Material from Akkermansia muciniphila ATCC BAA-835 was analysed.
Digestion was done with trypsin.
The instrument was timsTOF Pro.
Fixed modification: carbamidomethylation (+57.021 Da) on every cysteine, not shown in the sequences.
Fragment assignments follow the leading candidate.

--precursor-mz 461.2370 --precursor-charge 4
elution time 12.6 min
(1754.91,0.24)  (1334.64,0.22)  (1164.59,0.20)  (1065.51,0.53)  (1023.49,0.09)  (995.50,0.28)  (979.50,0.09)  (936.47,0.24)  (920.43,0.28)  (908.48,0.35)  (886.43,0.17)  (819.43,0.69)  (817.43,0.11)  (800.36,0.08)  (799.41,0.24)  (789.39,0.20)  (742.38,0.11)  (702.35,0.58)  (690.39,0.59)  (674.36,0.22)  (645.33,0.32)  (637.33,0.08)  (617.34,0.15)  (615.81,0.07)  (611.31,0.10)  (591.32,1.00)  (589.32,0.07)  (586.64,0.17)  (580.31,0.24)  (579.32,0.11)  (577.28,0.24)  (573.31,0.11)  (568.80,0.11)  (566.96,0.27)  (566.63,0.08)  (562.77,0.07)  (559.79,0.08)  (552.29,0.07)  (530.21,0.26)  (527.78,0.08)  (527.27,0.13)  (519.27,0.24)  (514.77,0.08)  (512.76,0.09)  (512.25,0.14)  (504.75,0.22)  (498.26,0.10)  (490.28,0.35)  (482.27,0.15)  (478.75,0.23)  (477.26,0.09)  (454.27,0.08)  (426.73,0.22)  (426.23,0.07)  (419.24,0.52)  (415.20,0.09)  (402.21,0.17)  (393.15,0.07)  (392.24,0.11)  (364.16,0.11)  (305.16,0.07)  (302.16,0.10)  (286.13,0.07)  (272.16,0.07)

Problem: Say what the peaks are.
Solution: 272.16 int(VTA) | 305.16 y2-NH3 | 364.16 int(EPH) | 402.21 y3-NH3 | 419.24 y3 | 478.75 y8++ | 482.27 int(VRPE) | 490.28 y4 | 512.25 b9++ | 527.27 y9++ | 566.63 y14+++ | 573.31 y5-H2O | 591.32 y5 | 690.39 y6 | 789.39 b7 | 819.43 y7 | 886.43 b8 | 995.50 a9 | 1023.49 b9 | 1164.59 y10-H2O | 1334.64 b12-H2O | 1754.91 y15

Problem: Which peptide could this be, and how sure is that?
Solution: SGYVRPEPHEVTAPFR
Reliability: 99%

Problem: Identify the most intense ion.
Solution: Peak m/z 591.32 -> y5: the last 5 residues (TAPFR), charge 1+.

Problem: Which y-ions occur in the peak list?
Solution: y3, y4, y5, y6, y7, y8, y9, y14 and y15.

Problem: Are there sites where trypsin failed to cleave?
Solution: None present.

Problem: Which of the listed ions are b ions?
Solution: b7, b8 and b9.